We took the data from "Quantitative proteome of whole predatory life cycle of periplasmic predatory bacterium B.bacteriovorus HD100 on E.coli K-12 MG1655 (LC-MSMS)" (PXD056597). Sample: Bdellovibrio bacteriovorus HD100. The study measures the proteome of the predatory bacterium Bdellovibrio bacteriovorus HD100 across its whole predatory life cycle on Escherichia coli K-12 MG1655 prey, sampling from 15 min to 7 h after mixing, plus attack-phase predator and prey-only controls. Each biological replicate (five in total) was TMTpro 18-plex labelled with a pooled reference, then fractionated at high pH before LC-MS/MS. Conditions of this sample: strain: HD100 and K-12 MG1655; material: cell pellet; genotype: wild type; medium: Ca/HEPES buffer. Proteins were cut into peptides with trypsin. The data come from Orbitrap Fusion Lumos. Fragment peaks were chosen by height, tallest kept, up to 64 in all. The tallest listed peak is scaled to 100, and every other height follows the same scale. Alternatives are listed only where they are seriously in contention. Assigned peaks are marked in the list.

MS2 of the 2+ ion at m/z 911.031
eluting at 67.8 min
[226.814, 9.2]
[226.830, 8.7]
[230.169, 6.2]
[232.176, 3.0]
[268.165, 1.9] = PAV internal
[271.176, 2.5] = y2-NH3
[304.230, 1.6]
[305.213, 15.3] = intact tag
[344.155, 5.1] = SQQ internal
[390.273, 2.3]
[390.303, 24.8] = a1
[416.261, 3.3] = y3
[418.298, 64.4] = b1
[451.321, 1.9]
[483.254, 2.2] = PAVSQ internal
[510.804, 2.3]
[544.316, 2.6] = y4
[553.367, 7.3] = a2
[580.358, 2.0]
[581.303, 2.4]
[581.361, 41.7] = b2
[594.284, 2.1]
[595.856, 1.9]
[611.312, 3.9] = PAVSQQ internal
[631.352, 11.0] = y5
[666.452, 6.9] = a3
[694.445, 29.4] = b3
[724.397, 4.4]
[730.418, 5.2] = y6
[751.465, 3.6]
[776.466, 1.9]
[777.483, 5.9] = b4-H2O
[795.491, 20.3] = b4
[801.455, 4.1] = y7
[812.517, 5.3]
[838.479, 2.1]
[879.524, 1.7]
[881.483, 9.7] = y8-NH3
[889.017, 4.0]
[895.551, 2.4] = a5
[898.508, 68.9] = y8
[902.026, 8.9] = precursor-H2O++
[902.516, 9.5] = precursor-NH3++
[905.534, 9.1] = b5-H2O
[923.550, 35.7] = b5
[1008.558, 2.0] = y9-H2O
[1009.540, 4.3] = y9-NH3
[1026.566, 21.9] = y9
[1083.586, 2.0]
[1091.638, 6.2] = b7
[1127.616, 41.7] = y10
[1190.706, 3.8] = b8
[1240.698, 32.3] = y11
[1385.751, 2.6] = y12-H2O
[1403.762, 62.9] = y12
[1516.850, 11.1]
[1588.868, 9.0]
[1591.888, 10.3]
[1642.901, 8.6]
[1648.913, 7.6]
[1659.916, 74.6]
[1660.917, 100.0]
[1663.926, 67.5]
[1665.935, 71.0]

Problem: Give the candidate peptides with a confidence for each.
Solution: (+304.21)-LYLTQPAVSQQIR
Chance of being right: 99%
Could also be: none in contention

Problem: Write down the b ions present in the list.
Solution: b1, b2, b3, b4, b5, b7 and b8.

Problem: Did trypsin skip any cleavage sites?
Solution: None present.